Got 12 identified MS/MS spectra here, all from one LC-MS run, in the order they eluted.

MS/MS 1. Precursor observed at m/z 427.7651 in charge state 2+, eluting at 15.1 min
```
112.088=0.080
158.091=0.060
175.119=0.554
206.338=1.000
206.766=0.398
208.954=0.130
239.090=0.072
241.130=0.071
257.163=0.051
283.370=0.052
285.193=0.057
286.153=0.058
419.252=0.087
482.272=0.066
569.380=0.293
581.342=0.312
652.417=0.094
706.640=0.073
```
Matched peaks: y1+ (175.119) | y5+ (569.380) | y5++ (285.193) | b2+ (286.153) | b4+ (482.272) | b5+ (581.342) | y1-NH3+ (158.091) | y2-NH3+ (257.163) | prec-NH3++ (419.252) | imm R-NH3 (112.088)
Rank 1: REPVVVR
Match confidence: highly likely, 95%
Modifications: none

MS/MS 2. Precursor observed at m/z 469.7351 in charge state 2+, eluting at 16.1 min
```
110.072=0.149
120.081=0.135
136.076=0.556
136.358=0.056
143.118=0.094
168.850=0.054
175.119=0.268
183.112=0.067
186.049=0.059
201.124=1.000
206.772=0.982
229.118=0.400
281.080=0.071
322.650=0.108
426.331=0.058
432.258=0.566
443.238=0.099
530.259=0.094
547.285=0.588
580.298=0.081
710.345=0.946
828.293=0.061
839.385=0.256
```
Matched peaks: y1+ (175.119) | y4+ (432.258) | y5+ (547.285) | y6+ (710.345) | y7+ (839.385) | b2+ (229.118) | y5-NH3+ (530.259) | a2+ (201.124) | imm Y (136.076)
Rank 1: VEYDGTVR
Match confidence: almost certain, 99%
Modifications: none

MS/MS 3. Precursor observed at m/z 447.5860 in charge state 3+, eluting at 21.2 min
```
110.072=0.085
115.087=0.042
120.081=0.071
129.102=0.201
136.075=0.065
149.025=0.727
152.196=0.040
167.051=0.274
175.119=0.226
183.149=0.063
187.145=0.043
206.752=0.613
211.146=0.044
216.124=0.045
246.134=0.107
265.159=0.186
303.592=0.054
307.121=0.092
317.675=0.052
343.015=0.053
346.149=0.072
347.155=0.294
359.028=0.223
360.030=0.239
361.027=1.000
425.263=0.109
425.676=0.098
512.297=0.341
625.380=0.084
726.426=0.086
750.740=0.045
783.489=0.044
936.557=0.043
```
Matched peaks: y1+ (175.119) | y3+ (425.263) | y4+ (512.297) | y5+ (625.380) | y6+ (726.426) | y8+ (936.557) | imm H (110.072)
Rank 1: M[+15.9949]EKPLTLSHIR
Match confidence: almost certain, 99%
Modifications: oxidation on M1

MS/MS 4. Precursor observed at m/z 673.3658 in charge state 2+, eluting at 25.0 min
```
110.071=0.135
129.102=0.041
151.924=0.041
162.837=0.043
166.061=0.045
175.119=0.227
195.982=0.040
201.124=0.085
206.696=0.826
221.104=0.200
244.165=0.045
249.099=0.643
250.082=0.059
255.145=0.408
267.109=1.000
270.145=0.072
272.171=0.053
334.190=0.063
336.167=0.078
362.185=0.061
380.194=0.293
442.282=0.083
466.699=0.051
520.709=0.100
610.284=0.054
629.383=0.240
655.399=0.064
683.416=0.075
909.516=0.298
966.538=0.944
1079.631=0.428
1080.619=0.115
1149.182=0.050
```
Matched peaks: y1+ (175.119) | y4+ (442.282) | y6+ (683.416) | y8+ (909.516) | y9+ (966.538) | y10+ (1079.631) | b2+ (267.109) | b3+ (380.194) | b2-H2O+ (249.099) | b3-H2O+ (362.185) | imm H (110.071)
Rank 1: EHIGPELQPVAR
Match confidence: almost certain, 99%
Modifications: none

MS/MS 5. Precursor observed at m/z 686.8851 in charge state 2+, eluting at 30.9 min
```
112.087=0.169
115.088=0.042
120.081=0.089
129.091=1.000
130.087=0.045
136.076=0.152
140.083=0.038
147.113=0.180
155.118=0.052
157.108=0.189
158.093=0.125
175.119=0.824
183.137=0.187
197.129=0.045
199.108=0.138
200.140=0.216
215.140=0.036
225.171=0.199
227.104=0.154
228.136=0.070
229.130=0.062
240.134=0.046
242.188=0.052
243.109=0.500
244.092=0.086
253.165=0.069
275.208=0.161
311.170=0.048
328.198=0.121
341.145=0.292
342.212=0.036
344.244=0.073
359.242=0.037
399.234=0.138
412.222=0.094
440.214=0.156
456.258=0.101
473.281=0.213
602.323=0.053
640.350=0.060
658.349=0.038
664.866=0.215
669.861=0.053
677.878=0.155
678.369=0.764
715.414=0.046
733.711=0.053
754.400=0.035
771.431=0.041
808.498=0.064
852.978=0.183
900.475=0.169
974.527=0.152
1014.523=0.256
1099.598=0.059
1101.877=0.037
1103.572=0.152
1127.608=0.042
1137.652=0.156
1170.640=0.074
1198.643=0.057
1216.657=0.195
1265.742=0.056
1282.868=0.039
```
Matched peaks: y1+ (175.119) | y3+ (359.242) | y4+ (473.281) | y5+ (602.323) | y6+ (715.414) | y9+ (974.527) | y10+ (1103.572) | y11+ (1216.657) | b3+ (399.234) | b4+ (456.258) | b6+ (658.349) | b7+ (771.431) | b8+ (900.475) | b9+ (1014.523) | b10+ (1127.608) | b11+ (1198.643) | y1-H2O+ (157.108) | y1-NH3+ (158.093) | y2-NH3+ (229.130) | y3-NH3+ (342.212) | b2-NH3+ (253.165) | b6-H2O+ (640.350) | b7-NH3+ (754.400) | prec-H2O++ (677.878) | prec-NH3++ (678.369) | int. TL-H2O (197.129) | int. NL-CO (200.140) | int. TL (215.140) | int. NL (228.136) | int. EN (244.092) | imm R-NH3 (112.087)
Rank 1: RIEGTTLENLAR
Match confidence: almost certain, 99%
Modifications: none

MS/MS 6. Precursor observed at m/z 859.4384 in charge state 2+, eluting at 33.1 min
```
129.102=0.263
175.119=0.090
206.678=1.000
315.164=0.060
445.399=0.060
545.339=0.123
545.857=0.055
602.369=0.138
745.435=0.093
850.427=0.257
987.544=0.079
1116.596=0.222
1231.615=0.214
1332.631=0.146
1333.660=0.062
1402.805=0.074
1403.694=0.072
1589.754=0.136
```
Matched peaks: y1+ (175.119) | y5+ (545.339) | y9+ (987.544) | y10+ (1116.596) | y11+ (1231.615) | y13+ (1403.694) | y15+ (1589.754) | b3+ (315.164) | prec-H2O++ (850.427)
Rank 1: KGEATDEELAELTGVR
Match confidence: highly likely, 90%
Modifications: none

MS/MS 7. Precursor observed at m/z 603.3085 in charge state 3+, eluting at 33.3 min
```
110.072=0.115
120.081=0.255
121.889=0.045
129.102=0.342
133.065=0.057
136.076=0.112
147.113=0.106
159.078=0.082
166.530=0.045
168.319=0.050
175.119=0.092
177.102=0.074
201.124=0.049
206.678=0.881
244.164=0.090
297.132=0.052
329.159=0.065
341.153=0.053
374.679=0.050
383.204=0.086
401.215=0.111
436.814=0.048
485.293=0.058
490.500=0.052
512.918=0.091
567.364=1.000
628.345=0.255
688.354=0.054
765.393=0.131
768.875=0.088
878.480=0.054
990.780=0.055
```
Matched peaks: y1+ (175.119) | y3+ (401.215) | y6+ (628.345) | y7+ (765.393) | y7++ (383.204) | y8+ (878.480) | y14++ (768.875) | y14+++ (512.918) | b2+ (159.078) | a3+ (244.164) | imm H (110.072)
Rank 1: TGIPGM[+15.9949]DEILHGGIPER
Match confidence: highly likely, 90%
Modifications: oxidation on M6

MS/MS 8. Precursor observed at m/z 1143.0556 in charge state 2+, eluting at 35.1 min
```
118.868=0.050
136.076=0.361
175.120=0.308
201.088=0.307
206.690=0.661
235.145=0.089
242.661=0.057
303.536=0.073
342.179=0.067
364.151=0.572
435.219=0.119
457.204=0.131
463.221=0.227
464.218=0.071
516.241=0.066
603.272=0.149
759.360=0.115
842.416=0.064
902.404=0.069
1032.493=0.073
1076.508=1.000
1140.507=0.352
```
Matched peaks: y1+ (175.120) | y4+ (516.241) | y5+ (603.272) | y7+ (759.360) | y10+ (1140.507) | b2+ (201.088) | b3+ (364.151) | b4+ (463.221) | b9+ (1032.493) | y10-CH4SO+ (1076.508) | b8-NH3+ (902.404) | int. NNL (342.179) | int. IDNN (457.204) | imm Y (136.076)
Rank 1: AEYVIDNNLLPHM[+15.9949]GVSPEDR
Match confidence: highly likely, 90%
Modifications: oxidation on M13

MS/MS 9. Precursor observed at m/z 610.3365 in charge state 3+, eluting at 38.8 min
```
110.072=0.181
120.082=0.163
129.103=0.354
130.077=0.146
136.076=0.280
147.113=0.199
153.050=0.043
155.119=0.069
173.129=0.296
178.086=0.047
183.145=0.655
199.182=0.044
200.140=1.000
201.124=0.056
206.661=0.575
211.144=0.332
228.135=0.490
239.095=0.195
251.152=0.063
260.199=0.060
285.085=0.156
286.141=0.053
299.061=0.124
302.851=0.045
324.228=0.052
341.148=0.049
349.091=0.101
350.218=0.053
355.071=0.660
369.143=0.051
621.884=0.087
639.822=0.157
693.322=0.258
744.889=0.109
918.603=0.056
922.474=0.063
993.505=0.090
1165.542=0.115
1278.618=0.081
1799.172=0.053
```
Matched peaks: y5+ (693.322) | y7+ (922.474) | y8+ (993.505) | y10+ (1165.542) | y11++ (639.822) | y13++ (744.889) | b2+ (228.135) | a2+ (200.140) | int. LGD (286.141) | int. IIP (324.228) | imm Y (136.076)
Rank 1: NIIPILGDATKPEEYR
Match confidence: highly likely, 90%
Modifications: none

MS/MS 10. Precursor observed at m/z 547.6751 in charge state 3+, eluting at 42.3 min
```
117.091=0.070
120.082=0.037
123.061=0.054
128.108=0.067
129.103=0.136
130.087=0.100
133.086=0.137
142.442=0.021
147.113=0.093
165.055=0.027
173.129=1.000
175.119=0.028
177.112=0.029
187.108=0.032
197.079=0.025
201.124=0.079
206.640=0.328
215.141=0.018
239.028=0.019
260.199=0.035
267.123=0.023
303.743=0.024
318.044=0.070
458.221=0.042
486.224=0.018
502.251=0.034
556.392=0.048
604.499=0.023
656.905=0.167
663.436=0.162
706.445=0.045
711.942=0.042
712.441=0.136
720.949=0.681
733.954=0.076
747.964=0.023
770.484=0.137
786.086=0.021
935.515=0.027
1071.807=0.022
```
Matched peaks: y1+ (147.113) | y2+ (260.199) | y9++ (556.392) | y11++ (663.436) | y12++ (720.949) | y13++ (770.484) | b2+ (201.124) | b13++ (747.964) | y1-H2O+ (129.103) | y1-NH3+ (130.087) | y12-H2O++ (711.942) | y12-NH3++ (712.441) | a2+ (173.129) | int. TL (215.141)
Rank 1: TVDVDRIIVRTLLK
Match confidence: highly likely, 90%
Modifications: none

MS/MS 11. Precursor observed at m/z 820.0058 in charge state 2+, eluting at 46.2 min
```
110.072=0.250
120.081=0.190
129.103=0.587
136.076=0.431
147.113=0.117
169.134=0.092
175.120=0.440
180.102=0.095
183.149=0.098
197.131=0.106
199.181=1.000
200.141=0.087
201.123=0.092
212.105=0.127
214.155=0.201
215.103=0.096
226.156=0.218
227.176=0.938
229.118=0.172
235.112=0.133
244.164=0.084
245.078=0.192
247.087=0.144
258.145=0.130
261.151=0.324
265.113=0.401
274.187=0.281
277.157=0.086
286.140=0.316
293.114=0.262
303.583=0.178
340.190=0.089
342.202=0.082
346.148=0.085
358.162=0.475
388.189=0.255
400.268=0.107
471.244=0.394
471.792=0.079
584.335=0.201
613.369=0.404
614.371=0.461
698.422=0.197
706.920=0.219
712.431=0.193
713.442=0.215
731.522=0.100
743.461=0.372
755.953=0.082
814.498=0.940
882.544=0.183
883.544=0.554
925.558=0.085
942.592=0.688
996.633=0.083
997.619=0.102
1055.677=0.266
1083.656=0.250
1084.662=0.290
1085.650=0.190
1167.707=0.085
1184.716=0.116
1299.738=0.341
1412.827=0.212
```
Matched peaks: y1+ (147.113) | y2+ (244.164) | y3+ (400.268) | y6+ (743.461) | y7+ (814.498) | y8+ (942.592) | y8++ (471.792) | y9+ (1055.677) | y10+ (1184.716) | y11+ (1299.738) | y12+ (1412.827) | y12++ (706.920) | b2+ (227.176) | b5+ (584.335) | b12++ (698.422) | y1-H2O+ (129.103) | y2-H2O+ (226.156) | y8-NH3+ (925.558) | y10-NH3+ (1167.707) | a2+ (199.181) | int. LLD (342.202) | int. LDE (358.162) | int. LLDE (471.244)
Rank 1: LLLDELKAMVIRPK
Match confidence: almost certain, 99%
Modifications: none

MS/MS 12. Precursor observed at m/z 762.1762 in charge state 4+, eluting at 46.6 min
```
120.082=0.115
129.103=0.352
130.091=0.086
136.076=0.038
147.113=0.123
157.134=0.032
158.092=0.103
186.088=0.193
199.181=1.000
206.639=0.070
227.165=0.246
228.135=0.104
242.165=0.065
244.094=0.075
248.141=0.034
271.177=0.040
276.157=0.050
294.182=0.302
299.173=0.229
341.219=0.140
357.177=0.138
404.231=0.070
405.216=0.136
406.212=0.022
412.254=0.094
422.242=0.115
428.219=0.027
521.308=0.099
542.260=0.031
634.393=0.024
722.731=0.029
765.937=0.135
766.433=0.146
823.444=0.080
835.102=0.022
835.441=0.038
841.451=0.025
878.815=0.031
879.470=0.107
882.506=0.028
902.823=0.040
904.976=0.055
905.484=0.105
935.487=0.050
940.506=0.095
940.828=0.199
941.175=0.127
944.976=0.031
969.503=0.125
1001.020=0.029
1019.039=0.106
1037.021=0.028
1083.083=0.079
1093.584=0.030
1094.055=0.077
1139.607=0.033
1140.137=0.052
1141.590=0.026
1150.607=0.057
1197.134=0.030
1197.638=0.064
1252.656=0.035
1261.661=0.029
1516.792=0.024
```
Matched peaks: y1+ (147.113) | y2+ (294.182) | y3+ (422.242) | y4+ (521.308) | y5+ (634.393) | y14++ (765.937) | y15++ (823.444) | y16++ (904.976) | y17++ (969.503) | y18++ (1019.039) | y19++ (1083.083) | y21++ (1197.134) | y23+++ (878.815) | y25+++ (940.506) | b3+ (341.219) | b4+ (412.254) | y1-H2O+ (129.103) | y3-H2O+ (404.231) | y3-NH3+ (405.216) | y22-NH3++ (1252.656) | b21-NH3++ (1141.590) | b22-H2O++ (1197.638) | a2+ (199.181) | int. NA-CO (158.092) | int. NA (186.088) | int. IN (228.135) | int. QD (244.094) | int. INA (299.173) | int. LQD (357.177) | imm F (120.082) | imm Y (136.076) | y14++ isotope (766.433) | y16++ isotope (905.484)
Rank 1: LINALQDLKVEYDGTVRSPEGIIVQFK
Match confidence: almost certain, 99%
Modifications: none

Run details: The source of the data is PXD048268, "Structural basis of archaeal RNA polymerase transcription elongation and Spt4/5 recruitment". Source species: Pyrococcus furiosus. Structure-function study of archaeal RNA polymerase and Spt4/5 in Pyrococcus furiosus. Affinity purification-mass spectrometry compared His-tagged RNA polymerase (rpoD-tagged strain) pulldowns with a His-tag-only control strain to identify interacting proteins, four replicates each. Conditions of this sample: material: His-tag affinity eluate from cell lysate; genotype: His-tagged rpoD (RNA polymerase subunit D); treatment: pulldown bait: His-tagged RNA polymerase; time: 12 hours growth; medium: half-strength SME with yeast extract, peptone, pyruvate; setting: 95 °C, anaerobic. Proteolysis: trypsin. The mass spectrometer was Q Exactive HF.